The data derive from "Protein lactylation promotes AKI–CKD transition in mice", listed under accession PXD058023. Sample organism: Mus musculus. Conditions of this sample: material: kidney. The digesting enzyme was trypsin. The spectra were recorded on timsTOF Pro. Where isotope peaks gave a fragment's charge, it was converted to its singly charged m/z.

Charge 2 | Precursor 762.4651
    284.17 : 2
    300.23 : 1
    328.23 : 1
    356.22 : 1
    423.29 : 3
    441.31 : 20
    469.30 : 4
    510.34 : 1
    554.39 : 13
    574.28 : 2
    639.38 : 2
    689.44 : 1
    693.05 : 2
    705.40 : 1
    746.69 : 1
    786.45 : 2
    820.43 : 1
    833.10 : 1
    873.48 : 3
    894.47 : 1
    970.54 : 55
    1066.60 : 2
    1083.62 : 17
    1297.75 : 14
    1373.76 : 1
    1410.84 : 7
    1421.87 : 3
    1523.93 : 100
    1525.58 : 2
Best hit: ILK[hydroxyisobutyryl]LPSFELLHK
Chance of being right: 90%
Modifications: hydroxyisobutyrylation on K3
Formula: C74H122N16O18
Precursor error: +2.2 ppm
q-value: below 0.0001
Protein: DNA damage-binding protein 1 (Ddb1, Q3U1J4)
Precursor neutral mass: 1522.916 Da
Residues the ladder does not order: H11-K12
Labelled peaks: 1523.93 parent | 970.54 y8 | 441.31 b3 | 1083.62 y9 | 1297.75 y10 | 554.39 b4 | 1410.84 y11 | 423.29 b3-H2O | 873.48 y7 | 574.28 PSFEL internal | 1066.60 y9-NH3 | 639.38 y5 | 284.17 y2 | 786.45 y6 | 328.23 LK[hydroxyisobutyryl] internal | 356.22 ELL internal | 300.23 LK[hydroxyisobutyryl]-CO internal | 510.34 y4